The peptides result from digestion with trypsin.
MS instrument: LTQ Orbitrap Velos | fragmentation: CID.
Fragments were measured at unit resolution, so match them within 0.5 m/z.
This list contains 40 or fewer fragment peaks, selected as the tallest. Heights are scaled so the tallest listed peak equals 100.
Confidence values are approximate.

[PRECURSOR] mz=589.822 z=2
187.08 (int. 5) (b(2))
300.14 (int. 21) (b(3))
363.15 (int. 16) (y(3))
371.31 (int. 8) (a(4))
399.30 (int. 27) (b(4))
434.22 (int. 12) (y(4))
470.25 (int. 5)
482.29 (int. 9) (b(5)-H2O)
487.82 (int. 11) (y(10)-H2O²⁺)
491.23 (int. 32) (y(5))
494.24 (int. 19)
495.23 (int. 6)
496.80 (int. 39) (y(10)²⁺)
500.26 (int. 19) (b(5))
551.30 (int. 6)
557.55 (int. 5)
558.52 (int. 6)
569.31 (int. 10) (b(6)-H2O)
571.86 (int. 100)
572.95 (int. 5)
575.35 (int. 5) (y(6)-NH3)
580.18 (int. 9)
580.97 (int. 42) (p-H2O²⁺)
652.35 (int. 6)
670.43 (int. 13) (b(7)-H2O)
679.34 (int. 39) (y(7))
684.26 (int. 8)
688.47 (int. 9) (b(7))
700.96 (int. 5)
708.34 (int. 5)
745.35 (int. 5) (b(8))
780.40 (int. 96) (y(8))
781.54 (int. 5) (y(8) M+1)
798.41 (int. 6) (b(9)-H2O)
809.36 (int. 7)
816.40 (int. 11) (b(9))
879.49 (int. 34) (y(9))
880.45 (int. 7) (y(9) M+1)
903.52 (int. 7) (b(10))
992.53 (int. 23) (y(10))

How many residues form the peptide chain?
Number of residues: 12.

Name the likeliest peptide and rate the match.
{"SVLVTSTGASTR": "secure"}

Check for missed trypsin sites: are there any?
Missed sites: 0.

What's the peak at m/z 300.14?
m/z 300.14 is due to b(3), that is, the first 3 residues (SVL), charge 1+.

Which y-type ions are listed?
y3, y4, y5, y7, y8, y9 and y10.

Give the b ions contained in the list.
b2, b3, b4, b5, b7, b8, b9 and b10.